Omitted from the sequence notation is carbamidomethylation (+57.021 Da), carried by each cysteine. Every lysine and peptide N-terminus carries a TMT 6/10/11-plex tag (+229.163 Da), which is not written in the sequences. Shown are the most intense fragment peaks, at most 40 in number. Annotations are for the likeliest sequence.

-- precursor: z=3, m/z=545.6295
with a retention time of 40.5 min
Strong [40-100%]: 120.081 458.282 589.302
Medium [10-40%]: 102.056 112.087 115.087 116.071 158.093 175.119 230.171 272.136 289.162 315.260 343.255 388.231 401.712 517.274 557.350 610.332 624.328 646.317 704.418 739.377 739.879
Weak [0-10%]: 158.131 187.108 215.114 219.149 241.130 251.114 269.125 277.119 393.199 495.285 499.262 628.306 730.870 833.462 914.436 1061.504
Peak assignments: 175.119 y1; 289.162 y3; 388.231 y4; 517.274 y5; 646.317 y6; 401.712 y7++; 589.302 y10++; 343.255 b1; 458.282 b2; 557.350 b3; 704.418 b4; 833.462 b5; 495.285 b6++; 624.328 b8++; 158.093 y1-NH3; 215.114 y2-NH3; 272.136 y3-NH3; 499.262 y5-H2O; 628.306 y6-H2O; 393.199 y7-NH3++; 914.436 y8-NH3; 1061.504 y9-NH3; 315.260 a1; 277.119 internal-FE; 102.056 Imm-E; 112.087 Imm-R-NH3; 120.081 Imm-F; 230.171 tag ion
Sequence: IDVFEREEVGGR
Est. probability: 99%
Mods: only the fixed ones
Mass error: +2.4 ppm
Matched intensity: 85%
Cleavages seen: 10 of 11
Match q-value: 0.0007
Source protein: Prenylcysteine oxidase 1 (Pcyox1, Q9CQF9)
Residues whose order the peaks leave open: none

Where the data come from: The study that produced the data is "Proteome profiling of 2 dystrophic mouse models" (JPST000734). Sample: Mus musculus. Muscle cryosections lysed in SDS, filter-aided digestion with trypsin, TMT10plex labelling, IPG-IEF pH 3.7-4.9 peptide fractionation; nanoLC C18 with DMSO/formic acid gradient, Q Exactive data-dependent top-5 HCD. Recorded for this sample: strain: C57BL/6 background; material: tibialis anterior muscle; health: mixed: healthy and Duchenne muscular dystrophy models; time: 80 weeks of age; multiplexed genotypes: wild type, mdx, mdx52 (3 mice each); fraction: IEF fraction 43. Proteins were subjected to digestion with trypsin. Acquired on Q Exactive with HCD.